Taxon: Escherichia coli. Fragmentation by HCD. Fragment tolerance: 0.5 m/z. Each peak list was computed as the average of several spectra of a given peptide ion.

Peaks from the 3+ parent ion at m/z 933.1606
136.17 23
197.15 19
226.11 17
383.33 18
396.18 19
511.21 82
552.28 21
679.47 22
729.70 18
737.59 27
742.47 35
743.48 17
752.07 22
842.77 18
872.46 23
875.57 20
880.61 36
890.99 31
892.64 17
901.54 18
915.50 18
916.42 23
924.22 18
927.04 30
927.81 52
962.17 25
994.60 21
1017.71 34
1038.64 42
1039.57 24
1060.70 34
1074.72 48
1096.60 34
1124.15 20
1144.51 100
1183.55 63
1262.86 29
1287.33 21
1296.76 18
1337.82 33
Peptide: KPVADPAPVYPQTHLSFLANVYNQK
ID confidence: probable
Not ruled out: none close
Protein: 23S rRNA 5-hydroxycytidine C2501 synthase (rlhA, P76104); Taxon: Escherichia coli
Interpreted peaks: 1144.51 (y20^2), 511.21 (b5), 1183.55 (y10), 1038.64 (b10), 880.61 (y15^2), 742.47 (b14-18^2), 1096.60 (y9), 962.17 (y16^2), 1039.57 (b10 13C), 916.42 (b17-18^2 or b17-17^2), 136.17 (imm Y), 679.47 (b7), 552.28 (y4), 875.57 (b9), 396.18 (b4), 1296.76 (y11), 383.33 (y6^2), 226.11 (b2)